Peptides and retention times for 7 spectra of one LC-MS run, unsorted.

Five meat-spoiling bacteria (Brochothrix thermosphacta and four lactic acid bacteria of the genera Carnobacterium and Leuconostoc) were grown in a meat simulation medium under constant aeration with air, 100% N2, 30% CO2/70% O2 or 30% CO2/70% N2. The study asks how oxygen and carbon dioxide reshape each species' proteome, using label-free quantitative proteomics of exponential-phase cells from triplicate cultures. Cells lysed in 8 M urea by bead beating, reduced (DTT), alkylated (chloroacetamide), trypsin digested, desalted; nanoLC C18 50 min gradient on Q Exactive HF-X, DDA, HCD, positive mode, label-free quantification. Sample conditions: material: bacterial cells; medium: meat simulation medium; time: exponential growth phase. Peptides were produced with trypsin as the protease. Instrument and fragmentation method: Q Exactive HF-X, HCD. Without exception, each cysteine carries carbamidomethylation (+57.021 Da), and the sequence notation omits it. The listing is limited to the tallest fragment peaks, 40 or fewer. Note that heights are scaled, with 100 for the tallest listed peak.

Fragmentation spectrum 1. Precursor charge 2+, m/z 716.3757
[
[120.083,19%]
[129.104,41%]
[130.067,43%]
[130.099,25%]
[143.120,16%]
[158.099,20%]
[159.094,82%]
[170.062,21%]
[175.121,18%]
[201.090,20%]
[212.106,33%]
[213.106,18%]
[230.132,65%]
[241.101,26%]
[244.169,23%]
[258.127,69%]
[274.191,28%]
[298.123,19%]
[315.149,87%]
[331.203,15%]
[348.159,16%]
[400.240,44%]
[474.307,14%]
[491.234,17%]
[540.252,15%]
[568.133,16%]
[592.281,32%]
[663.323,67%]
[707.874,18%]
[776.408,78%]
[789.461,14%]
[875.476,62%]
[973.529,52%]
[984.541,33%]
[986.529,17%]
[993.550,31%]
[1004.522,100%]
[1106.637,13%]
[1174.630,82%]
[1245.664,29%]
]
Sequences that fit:
1. WAGIEVIATCSPK 90%
Explained peaks:
mz,ion
129.104,y1-H2O+
159.094,imm(W)
230.132,a2+
244.169,y2+
258.127,b2+
315.149,b3+
331.203,y3+
491.234,y4+
592.281,y5+
663.323,y6+
776.408,y7+
875.476,y8+
1004.522,y9+
1174.630,y11+
1245.664,y12+
RT (min): 51.6

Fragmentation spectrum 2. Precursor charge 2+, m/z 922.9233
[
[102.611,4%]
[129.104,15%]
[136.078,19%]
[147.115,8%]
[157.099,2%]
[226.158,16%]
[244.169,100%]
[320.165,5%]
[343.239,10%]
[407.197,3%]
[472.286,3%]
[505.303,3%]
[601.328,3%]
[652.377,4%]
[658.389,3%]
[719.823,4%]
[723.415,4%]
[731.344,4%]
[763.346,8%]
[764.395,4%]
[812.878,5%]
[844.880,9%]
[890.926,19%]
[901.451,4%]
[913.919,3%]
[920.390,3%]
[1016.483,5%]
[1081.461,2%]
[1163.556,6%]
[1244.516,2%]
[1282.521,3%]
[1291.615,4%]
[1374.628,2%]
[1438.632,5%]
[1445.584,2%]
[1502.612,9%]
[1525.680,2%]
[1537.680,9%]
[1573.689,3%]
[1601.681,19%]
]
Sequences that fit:
1. GVYSM(ox)QFDHYEEVPK 99%
Explained peaks:
mz,ion
129.104,a2+
136.078,imm(Y)
147.115,y1+
157.099,b2+
226.158,y2-H2O+
244.169,y2+
320.165,b3+
343.239,y3+
407.197,b4+
472.286,y4+
601.328,y5+
719.823,y11++
731.344,y12-CH4SO++
763.346,y12++
764.395,y6+
812.878,y13-CH4SO++
844.880,y13++
890.926,precursor-CH4SO++
901.451,y7+
913.919,precursor-H2O++
1016.483,y8+
1081.461,b9+
1163.556,y9+
1244.516,b10+
1291.615,y10+
1502.612,b12+
1525.680,y12+
1537.680,b13-CH4SO+
1573.689,a13+
1601.681,b13+
RT (min): 40.7

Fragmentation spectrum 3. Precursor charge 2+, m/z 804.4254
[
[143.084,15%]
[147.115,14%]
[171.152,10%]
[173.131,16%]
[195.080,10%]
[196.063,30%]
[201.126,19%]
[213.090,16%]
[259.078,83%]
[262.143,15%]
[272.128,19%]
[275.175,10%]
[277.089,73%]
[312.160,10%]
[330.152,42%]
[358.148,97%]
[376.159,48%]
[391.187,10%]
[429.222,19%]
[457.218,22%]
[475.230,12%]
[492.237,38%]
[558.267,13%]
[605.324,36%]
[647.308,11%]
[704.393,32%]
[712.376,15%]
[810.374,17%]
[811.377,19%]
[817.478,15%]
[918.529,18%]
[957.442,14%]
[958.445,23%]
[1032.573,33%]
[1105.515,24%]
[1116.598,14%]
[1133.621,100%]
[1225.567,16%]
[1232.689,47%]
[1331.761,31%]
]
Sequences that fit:
1. EM(ox)VVTNTIVLTEDK 99%
Explained peaks:
mz,ion
147.115,y1+
173.131,internal VT-CO
201.126,internal VT
213.090,b2-CH4SO+
259.078,b2-H2O+
262.143,y2+
277.089,b2+
312.160,b3-CH4SO+
358.148,b3-H2O+
376.159,b3+
391.187,y3+
457.218,b4-H2O+
475.230,b4+
492.237,y4+
558.267,b5-H2O+
605.324,y5+
704.393,y6+
817.478,y7+
918.529,y8+
1032.573,y9+
1133.621,y10+
1232.689,y11+
1331.761,y12+
RT (min): 45.7

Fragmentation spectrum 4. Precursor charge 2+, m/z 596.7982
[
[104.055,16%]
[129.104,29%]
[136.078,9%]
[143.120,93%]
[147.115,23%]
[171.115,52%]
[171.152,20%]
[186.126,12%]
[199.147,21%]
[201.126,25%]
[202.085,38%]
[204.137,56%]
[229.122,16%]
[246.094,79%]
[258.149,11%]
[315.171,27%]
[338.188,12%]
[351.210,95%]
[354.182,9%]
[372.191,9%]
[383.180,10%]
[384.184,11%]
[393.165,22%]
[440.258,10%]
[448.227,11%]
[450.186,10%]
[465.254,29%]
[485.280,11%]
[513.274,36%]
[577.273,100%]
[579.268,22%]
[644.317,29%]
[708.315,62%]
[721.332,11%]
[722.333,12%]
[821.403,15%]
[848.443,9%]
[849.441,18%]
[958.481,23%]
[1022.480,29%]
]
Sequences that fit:
1. AVSNIMPEGM(ox)K 98%
Explained peaks:
mz,ion
104.055,imm(M)
129.104,y1-H2O+
143.120,a2+
147.115,y1+
171.115,b2+
258.149,b3+
315.171,internal SNI
354.182,b4-H2O+
372.191,b4+
485.280,b5+
513.274,y5-CH4SO+
577.273,y5+
644.317,y6-CH4SO+
708.315,y6+
821.403,y7+
958.481,y9-CH4SO+
1022.480,y9+
RT (min): 35.2

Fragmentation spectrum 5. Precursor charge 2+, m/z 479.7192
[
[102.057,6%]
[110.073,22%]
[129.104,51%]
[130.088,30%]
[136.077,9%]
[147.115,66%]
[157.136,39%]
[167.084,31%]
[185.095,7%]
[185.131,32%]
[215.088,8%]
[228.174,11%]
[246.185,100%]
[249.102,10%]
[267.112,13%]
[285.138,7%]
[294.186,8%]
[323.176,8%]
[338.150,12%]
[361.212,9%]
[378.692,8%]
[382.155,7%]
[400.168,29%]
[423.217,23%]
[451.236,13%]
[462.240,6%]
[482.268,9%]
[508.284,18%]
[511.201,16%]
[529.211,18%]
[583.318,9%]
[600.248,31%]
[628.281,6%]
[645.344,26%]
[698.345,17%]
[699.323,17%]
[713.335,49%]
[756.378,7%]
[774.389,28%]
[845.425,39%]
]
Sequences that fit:
1. EMDTSTFK 99%
Explained peaks:
mz,ion
102.057,a1+
129.104,y1-H2O+
130.088,y1-NH3+
147.115,y1+
294.186,y2+
482.268,y4+
583.318,y5+
698.345,y6+
Looks chimeric with: IAEHFDVK (2+, m/z 479.76): b2+ 185.131, y2+ 246.185, y3+ 361.212, b4+ 451.236, y4+ 508.284, y5+ 645.344, b6+ 713.335, y6+ 774.389, y7+ 845.425
RT (min): 32.6

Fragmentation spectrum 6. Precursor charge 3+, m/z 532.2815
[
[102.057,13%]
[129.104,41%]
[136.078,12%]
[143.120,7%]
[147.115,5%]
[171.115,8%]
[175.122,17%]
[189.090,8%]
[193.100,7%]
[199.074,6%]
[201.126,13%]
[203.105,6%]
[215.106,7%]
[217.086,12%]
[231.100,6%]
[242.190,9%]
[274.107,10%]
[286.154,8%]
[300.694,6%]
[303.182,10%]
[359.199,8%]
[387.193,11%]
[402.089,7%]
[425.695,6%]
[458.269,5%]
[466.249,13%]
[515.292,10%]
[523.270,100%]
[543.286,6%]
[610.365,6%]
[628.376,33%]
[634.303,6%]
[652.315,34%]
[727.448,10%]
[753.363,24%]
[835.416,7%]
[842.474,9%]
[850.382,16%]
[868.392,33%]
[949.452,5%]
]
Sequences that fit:
1. LKSEGLVDTEGYQR 98%
Explained peaks:
mz,ion
102.057,imm(E)
136.078,imm(Y)
143.120,internal GL-CO
171.115,internal GL
175.122,y1+
189.090,internal SE-CO
199.074,internal SE-H2O
203.105,internal TE-CO
215.106,internal VD
217.086,internal SE
231.100,internal TE
242.190,b2+
274.107,internal SEG
286.154,y2-NH3+
303.182,y2+
387.193,internal SEGL
425.695,y7-H2O++
458.269,b4+
466.249,y3+
515.292,b5+
523.270,y4+
610.365,b6-H2O+
628.376,b6+
634.303,y5-H2O+
652.315,y5+
727.448,b7+
753.363,y6+
842.474,b8+
850.382,y7-H2O+
868.392,y7+
949.452,y8-H2O+
RT (min): 35.2

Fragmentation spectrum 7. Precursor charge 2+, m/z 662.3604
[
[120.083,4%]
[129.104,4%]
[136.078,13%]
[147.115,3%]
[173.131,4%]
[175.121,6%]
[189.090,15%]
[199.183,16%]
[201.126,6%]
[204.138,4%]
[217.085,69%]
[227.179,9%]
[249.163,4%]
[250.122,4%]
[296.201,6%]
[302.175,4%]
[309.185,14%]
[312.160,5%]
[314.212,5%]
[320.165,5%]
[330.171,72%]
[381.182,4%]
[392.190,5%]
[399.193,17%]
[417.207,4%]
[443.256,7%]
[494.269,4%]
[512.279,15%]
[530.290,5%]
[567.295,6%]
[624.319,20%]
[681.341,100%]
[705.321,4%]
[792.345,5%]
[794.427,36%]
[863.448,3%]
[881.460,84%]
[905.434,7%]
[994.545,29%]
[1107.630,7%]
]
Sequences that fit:
1. SELLSIGGGTYAR 99%
Explained peaks:
mz,ion
136.078,imm(Y)
173.131,internal LS-CO
175.121,y1+
189.090,a2+
199.183,internal LL-CO
201.126,internal LS
217.085,b2+
227.179,internal LL
296.201,internal LLS-H2O
302.175,a3+
312.160,b3-H2O+
314.212,internal LLS
330.171,b3+
443.256,b4+
512.279,b5-H2O+
530.290,b5+
567.295,y5+
624.319,y6+
681.341,y7+
794.427,y8+
863.448,y9-H2O+
881.460,y9+
994.545,y10+
1107.630,y11+
RT (min): 47.4